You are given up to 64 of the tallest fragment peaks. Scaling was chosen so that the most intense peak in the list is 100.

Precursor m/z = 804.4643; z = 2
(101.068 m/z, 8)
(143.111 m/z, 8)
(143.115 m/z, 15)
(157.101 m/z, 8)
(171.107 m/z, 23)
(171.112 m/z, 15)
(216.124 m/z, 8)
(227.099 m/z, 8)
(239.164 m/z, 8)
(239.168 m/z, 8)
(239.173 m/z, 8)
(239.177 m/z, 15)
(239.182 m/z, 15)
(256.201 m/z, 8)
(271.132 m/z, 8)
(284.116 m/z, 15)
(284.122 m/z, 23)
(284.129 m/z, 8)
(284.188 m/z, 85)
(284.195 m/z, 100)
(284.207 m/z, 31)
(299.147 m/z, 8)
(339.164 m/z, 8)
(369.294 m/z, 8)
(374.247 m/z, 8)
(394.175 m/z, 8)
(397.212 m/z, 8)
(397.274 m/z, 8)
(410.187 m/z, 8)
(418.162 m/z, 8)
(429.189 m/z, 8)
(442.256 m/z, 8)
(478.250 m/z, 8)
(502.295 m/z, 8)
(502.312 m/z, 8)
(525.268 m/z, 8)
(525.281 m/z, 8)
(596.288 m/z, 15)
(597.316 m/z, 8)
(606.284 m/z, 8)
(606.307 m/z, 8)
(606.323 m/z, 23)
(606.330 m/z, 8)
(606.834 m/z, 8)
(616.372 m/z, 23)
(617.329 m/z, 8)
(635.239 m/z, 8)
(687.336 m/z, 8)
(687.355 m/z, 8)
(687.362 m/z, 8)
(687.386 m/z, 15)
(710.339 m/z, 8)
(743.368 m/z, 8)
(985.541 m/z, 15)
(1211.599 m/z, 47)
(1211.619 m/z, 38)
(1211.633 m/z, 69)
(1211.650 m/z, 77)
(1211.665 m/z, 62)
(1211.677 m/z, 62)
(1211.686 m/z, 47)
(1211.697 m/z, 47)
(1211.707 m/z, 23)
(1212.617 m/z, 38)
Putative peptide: GILIPEGLQANGANIK
Posterior probability: 0.70
Competing matches: nothing close
Measured neutral mass: 1606.914 Da
Fragment ions: {"374.247": "y3", "502.295": "y5", "687.386": "y7", "985.541": "y10", "1211.633": "y12", "606.323": "y12++", "171.112": "b2", "284.195": "b3", "397.274": "b4", "597.316": "y12-H2O++", "256.201": "a3", "284.122": "int PEG", "525.268": "int PEGLQ"}

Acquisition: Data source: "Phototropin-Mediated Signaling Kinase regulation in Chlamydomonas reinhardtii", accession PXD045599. The biological source of the sample is Chlamydomonas reinhardtii. Protease used: trypsin. Which instrument? TripleTOF 5600.